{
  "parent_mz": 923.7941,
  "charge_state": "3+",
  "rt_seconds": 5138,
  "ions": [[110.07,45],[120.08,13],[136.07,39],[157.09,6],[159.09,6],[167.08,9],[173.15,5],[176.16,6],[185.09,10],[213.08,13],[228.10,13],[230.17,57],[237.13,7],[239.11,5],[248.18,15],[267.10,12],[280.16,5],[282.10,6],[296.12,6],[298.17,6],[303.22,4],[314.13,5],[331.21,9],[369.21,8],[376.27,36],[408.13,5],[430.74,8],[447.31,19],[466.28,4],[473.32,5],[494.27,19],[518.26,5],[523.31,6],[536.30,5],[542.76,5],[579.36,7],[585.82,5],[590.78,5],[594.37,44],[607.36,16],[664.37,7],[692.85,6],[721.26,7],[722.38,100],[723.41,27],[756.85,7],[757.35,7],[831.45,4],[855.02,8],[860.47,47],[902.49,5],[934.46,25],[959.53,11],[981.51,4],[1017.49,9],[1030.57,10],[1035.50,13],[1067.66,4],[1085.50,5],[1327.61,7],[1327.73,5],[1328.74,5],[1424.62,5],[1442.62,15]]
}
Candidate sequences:
1. (tmt)-TYIDPDTYEDPSLAVHEFAK(tmt) [confident, 99%]
Modified residues: a TMT 6/10/11-plex tag on the N-terminus and a TMT 6/10/11-plex tag on K20 | Explained intensity: 84% | Bonds covered: 15 of 19
Ions assigned: immonium H (110.07), immonium F (120.08), immonium Y (136.07), internal-PS-28 (157.09), internal-PS-18 (167.08), internal-PS (185.09), internal-DP (213.08), intact tag (230.17), internal-VH (237.13), internal-HE-28 (239.11), internal-HE (267.10), internal-PSL-18 (280.16), internal-PDT-18 (296.12), internal-PSL (298.17), a1 (303.22), internal-PDT (314.13), b1 (331.21), internal-PSLA (369.21), y1 (376.27), internal-YED (408.13), y5(2+) (430.74), y2 (447.31), a2 (466.28), b2 (494.27), a3 (579.36), y3 (594.37), b3 (607.36), y10(2+) (664.37), internal-PDTYED (721.26), b4 (722.38), y4 (723.41), y5 (860.47), b6 (934.46), y6 (959.53), b7-18 (1017.49), y7 (1030.57), b7 (1035.50), b9 (1327.61), y10 (1327.73), y10+i (1328.74), b10-18 (1424.62), b10 (1442.62)

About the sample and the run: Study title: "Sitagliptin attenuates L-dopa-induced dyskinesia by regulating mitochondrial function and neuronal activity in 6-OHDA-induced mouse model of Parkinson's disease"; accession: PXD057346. The specimen is from Mus musculus. Sample conditions: run type: fraction series; material: striatum; mixed conditions: vehicle + L-dopa and sitagliptin + L-dopa; fraction: fraction 11. Protein digestion was performed with trypsin. These are HCD spectra acquired on Orbitrap Exploris 240.